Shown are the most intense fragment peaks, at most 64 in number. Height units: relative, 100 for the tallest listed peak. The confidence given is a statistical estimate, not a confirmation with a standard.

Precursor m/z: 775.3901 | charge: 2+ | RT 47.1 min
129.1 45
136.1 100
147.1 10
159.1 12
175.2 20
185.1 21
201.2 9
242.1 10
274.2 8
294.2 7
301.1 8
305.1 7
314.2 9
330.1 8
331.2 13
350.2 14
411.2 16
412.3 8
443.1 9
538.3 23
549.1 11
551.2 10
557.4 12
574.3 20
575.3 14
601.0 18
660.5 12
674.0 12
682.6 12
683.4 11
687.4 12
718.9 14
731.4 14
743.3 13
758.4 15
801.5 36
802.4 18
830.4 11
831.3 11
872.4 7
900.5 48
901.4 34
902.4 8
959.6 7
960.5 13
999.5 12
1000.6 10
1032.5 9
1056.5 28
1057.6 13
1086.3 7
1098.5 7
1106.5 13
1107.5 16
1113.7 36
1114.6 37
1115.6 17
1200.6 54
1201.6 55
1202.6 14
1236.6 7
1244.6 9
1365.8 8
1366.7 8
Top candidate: DAYSGGVVNLYHVR, 0.99
Modifications: none
Elemental formula: C69H104N20O21
Monoisotopic mass: 1548.7685 Da
Bonds covered: 12 of 13
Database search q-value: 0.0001
Order taken from the database: D1-A2
Assigned peaks: 175.2 y1, 274.2 y2, 411.2 y3, 574.3 y4, 687.4 y5, 801.5 y6, 900.5 y7, 999.5 y8, 1056.5 y9, 1113.7 y10, 1200.6 y11, 601.0 y11^2, 682.6 y12^2, 350.2 b3, 551.2 b6, 731.4 b8-H2O, 959.6 b10-NH3, 159.1 a2, 136.1 imm Y, 802.4 y6 13C, 901.4 y7 13C, 1000.6 y8 13C, 1057.6 y9 13C

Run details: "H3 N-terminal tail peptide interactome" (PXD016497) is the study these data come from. The sample was taken from Xenopus laevis. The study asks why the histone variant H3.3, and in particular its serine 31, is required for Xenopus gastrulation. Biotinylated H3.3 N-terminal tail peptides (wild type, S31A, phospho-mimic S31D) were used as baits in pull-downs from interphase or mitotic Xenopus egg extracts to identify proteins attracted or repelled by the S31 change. Conditions of this sample: material: egg extract; extract: biotinylated H3.3 N-terminal tail peptide pull-down, streptavidin beads. Proteins were subjected to digestion with trypsin. MS instrument: Orbitrap Fusion | fragmentation: HCD. Expect fragment mass errors of up to 0.5 m/z.